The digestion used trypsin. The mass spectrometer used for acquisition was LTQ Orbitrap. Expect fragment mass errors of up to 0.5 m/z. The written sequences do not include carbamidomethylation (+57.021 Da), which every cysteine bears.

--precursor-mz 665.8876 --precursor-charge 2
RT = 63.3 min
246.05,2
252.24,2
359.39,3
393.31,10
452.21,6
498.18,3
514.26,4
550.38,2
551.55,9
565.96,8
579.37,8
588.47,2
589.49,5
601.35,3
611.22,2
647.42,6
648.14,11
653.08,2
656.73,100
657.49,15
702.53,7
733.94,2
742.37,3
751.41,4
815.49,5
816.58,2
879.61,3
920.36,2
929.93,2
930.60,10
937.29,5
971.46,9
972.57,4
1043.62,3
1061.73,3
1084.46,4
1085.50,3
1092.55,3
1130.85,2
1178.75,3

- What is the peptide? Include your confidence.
  EASIDILHSIVK(+6) (confidence 99%)

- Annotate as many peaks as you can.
  y2 252.24, y4 452.21, b5-H2O 498.18, y10++ 565.96, y5 589.49, b6-H2O 611.22, precursor-H2O++ 656.73, y6 702.53, b7 742.37, y7 815.49, y7 isotope 816.58, b8 879.61, y8 930.60, y9 1043.62, b10-H2O 1061.73, y10 1130.85, b11 1178.75

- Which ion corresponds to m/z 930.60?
  What appears at m/z 930.60 is y8, namely the last 8 residues (DILHSIVK), charge 1+.